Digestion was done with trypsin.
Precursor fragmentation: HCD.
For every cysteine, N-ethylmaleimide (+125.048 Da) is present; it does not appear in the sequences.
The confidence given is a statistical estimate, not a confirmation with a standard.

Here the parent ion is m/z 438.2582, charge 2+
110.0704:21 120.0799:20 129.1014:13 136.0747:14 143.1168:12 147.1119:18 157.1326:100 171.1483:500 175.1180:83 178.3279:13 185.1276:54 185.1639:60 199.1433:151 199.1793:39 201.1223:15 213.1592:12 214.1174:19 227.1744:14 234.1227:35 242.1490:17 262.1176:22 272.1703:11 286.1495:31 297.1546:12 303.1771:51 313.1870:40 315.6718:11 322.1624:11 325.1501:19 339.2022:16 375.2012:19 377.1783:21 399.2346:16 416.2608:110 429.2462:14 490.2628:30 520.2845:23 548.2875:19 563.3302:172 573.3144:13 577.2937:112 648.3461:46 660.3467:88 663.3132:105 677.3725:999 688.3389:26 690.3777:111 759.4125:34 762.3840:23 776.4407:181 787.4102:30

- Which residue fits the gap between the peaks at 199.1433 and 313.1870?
  Here the gap is 114.0437, a match for asparagine (N) with its residue mass of 114.0429.

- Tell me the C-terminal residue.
  Arginine (R)

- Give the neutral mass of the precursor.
  874.502 Da, obtained as 2 × (m/z − 1.00728).

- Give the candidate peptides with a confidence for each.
  VVNFLQR (firm)

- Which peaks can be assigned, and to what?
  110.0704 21 ?
120.0799 20 Imm-F
129.1014 13 ?
136.0747 14 ?
143.1168 12 ?
147.1119 18 ?
157.1326 100 ?
171.1483 500 a2
175.1180 83 y1
178.3279 13 ?
185.1276 54 ?
185.1639 60 ?
199.1433 151 b2
199.1793 39 ?
201.1223 15 ?
213.1592 12 ?
214.1174 19 VN internal
227.1744 14 ?
234.1227 35 NF-CO internal
242.1490 17 LQ internal
262.1176 22 NF internal
272.1703 11 ?
286.1495 31 y2-NH3
297.1546 12 ?
303.1771 51 y2
313.1870 40 b3
315.6718 11 ?
322.1624 11 ?
325.1501 19 ?
339.2022 16 ?
375.2012 19 NFL internal
377.1783 21 ?
399.2346 16 y3-NH3
416.2608 110 y3
429.2462 14 ?
490.2628 30 ?
520.2845 23 ?
548.2875 19 ?
563.3302 172 y4
573.3144 13 ?
577.2937 112 ?
648.3461 46 ?
660.3467 88 y5-NH3
663.3132 105 ?
677.3725 999 y5
688.3389 26 ?
690.3777 111 ?
759.4125 34 y6-NH3
762.3840 23 ?
776.4407 181 y6
787.4102 30 ?

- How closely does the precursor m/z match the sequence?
  By calculation the m/z is 438.2585, which means an error of -0.7 ppm.

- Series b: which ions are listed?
  b2 and b3.